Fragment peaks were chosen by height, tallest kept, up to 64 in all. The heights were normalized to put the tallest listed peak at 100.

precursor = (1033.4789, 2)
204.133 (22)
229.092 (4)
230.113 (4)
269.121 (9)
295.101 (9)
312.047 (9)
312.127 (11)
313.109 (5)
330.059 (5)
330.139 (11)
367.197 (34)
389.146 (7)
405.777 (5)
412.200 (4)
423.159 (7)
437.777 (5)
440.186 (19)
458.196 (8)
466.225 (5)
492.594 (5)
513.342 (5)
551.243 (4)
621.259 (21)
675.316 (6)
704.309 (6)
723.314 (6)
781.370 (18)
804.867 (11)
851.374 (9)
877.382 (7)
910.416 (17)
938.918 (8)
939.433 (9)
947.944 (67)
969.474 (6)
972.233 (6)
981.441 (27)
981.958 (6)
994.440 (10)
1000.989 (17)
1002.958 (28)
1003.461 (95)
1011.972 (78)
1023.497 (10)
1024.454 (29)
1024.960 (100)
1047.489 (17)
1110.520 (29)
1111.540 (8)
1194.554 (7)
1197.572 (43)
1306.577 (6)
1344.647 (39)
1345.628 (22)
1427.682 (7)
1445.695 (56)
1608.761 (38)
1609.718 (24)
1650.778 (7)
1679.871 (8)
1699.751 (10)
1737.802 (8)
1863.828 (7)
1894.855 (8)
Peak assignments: y2 at 204.13 | b2 at 229.09 | TQ internal at 230.11 | b3-18 at 312.13 | b3-17 at 313.11 | b3 at 330.14 | y3 at 367.20 | b4-18 at 440.19 | b4 at 458.20 | b5 at 621.26 | b6-18 at 704.31 | y6 at 781.37 | y13^2 at 804.87 | b7-18 at 851.37 | y7 at 910.42 | y16-18^2 at 938.92 | y16-17^2 at 939.43 | y16^2 at 947.94 | y8 at 1023.50 | precursor-18^2 at 1024.45 | precursor-17^2 at 1024.96 | y9 at 1110.52 | y10 at 1197.57 | y11 at 1344.65 | y12-18 at 1427.68 | y12 at 1445.70 | y13 at 1608.76 | b14 at 1699.75 | y16 at 1894.86
Proposed sequence: [Carbamyl]-QGTQYTFSSIEREEYGK [99%]
Chemical formula: C89H132N24O33 | Matched intensity: 57% | Backbone bonds with an ion: 13 of 16 | Source protein: FACT complex subunit SSRP1 (SSRP1, Q08945) | Species: Homo sapiens

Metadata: The sample comes from Homo sapiens. Experimental condition: material: cell lysate tryptic digest; method: 1D RP UHPLC-MS/MS, 360 min gradient. Digestion enzyme: trypsin. Fragmentation was carried out by HCD.